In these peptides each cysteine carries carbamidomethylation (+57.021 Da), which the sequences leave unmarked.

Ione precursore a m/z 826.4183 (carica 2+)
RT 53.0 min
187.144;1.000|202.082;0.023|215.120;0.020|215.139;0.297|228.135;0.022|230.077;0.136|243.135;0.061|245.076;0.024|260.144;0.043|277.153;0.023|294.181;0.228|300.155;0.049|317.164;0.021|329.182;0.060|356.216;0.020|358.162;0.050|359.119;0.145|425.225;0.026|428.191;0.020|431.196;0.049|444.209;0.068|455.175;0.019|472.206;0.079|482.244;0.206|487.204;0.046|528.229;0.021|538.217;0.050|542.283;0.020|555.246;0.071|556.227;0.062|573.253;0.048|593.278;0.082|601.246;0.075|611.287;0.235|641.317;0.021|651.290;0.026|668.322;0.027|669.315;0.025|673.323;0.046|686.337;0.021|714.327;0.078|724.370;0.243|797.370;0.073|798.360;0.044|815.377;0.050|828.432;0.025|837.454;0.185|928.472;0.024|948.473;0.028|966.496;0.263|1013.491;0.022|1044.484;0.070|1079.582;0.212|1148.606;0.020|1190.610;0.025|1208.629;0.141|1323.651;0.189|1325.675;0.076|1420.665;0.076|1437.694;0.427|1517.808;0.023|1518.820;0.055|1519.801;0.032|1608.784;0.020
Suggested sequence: TLNDELEIIEGMKF
ID confidence: confident, 99%
Modifications: none
Bond coverage: 11 of 13
From protein: 60 kDa heat shock protein, mitochondrial (HSPD1, P10809)
Residues: 206-219
Neutral mass: 1650.822 Da
Interpreted peaks: 187.144 [a2], 202.082 [int. ND-CO], 215.139 [b2], 228.135 [int. LN], 230.077 [int. ND], 243.135 [int. EL], 245.076 [int. DE], 260.144 [int. MK], 277.153 [y2-NH3], 294.181 [y2], 300.155 [int. IEG], 317.164 [int. GMK], 329.182 [b3], 356.216 [int. LEI], 358.162 [int. DEL], 359.119 [int. NDE], 425.225 [y3], 431.196 [int. IEGM], 444.209 [b4], 472.206 [int. LNDE], 482.244 [y4], 487.204 [int. DELE], 555.246 [b5-H2O], 556.227 [b5-NH3], 573.253 [b5], 593.278 [y5-H2O], 611.287 [y5], 668.322 [b6-H2O], 669.315 [b6-NH3], 686.337 [b6], 724.370 [y6], 797.370 [b7-H2O], 798.360 [b7-NH3], 815.377 [b7], 837.454 [y7], 928.472 [b8], 966.496 [y8], 1079.582 [y9], 1190.610 [y10-H2O], 1208.629 [y10], 1323.651 [y11], 1420.665 [y12-NH3], 1437.694 [y12]

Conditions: The sample analysed here came from Homo sapiens. Conditions of this sample: run type: fraction series; material: cell lysate tryptic digest; method: 2D SCX-RP UHPLC-MS/MS, short gradients; fraction: SCX 10 mM salt step. The technique used to fragment the peptides was HCD.